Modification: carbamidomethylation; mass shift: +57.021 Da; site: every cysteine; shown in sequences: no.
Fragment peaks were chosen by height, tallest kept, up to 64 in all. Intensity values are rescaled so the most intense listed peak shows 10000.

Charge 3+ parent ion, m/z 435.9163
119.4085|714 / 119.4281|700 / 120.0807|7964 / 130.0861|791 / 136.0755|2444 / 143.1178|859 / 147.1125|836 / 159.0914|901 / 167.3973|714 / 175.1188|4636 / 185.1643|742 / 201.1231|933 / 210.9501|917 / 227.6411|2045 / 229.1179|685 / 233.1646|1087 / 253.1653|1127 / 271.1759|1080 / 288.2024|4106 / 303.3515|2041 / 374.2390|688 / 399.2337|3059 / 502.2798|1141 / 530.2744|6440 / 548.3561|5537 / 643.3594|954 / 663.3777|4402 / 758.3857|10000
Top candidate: LREMLDLFLR
Certainty: near certain, 99%
Modifications: none
Calculated monoisotopic mass: 1304.7275 Da
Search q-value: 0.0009
Measured neutral mass: 1304.727 Da
Order not fixed by the main ion series: L1-E3, L7-F8
Labelled peaks: immonium F 120.0807; y1 175.1188; int LD-CO 201.1231; int LD 229.1179; b2-NH3 253.1653; y2-NH3 271.1759; y2 288.2024; b3 399.2337; a4 502.2798; b4 530.2744; y4 548.3561; b5 643.3594; y5 663.3777; b6 758.3857

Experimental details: Experimental condition: organism: microbial mat metagenome (Epsilon- and Gammaproteobacteria); material: filamentous microbial biofilm; setting: shallow-water marine gas vent, about 3 m depth; extract: total protein, Laemmli buffer and urea, in-gel trypsin digest; method: label-free nanoLC-MS/MS, C18, Q Exactive HF, data-dependent acquisition. Peptides were produced with trypsin as the protease.